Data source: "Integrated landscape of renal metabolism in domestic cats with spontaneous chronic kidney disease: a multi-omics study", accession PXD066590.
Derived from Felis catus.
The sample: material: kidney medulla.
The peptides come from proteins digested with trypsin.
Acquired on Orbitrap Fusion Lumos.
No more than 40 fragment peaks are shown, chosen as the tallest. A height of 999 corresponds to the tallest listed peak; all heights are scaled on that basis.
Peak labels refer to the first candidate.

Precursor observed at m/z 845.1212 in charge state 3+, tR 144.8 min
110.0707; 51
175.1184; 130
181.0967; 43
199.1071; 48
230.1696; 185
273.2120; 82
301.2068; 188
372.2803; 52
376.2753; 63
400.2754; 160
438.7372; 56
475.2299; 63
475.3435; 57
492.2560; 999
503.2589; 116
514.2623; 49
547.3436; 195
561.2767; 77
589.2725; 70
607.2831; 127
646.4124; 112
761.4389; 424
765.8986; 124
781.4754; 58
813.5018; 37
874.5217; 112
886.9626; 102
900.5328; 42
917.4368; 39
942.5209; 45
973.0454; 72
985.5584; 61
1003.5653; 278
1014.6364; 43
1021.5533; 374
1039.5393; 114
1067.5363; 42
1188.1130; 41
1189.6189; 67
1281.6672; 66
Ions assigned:
y1 175.1184
y4 492.2560
y5 607.2831
y7²⁺ 438.7372
y8²⁺ 503.2589
y13²⁺ 765.8986
y15²⁺ 886.9626
y18²⁺ 1067.5363
b1 301.2068
b2 400.2754
b3 547.3436
b4 646.4124
b5 761.4389
b6 874.5217
b7 1003.5653
b16²⁺ 1021.5533
y4-NH3 475.2299
b7-H2O 985.5584
a1 273.2120
a2 372.2803
int(PT-H2O) 181.0967
int(PT) 199.1071
int(DEIR) 514.2623
cleaved tag 230.1696
Candidate: (tmt)-AVFVDLEPTVIDEIRN(deam)GPYR
Estimated probability: 98%
Modifications: a TMT 6/10/11-plex tag on the N-terminus and deamidation on N16
Theoretical neutral mass: 2532.3427 Da
Mass error: -0.4 ppm
Backbone bonds with an ion: 12 of 19
Taxon: Felis catus
Neutral mass: 2532.342 Da
Residues whose order the peaks leave open: P8-D12, I14-R15, G17-Y19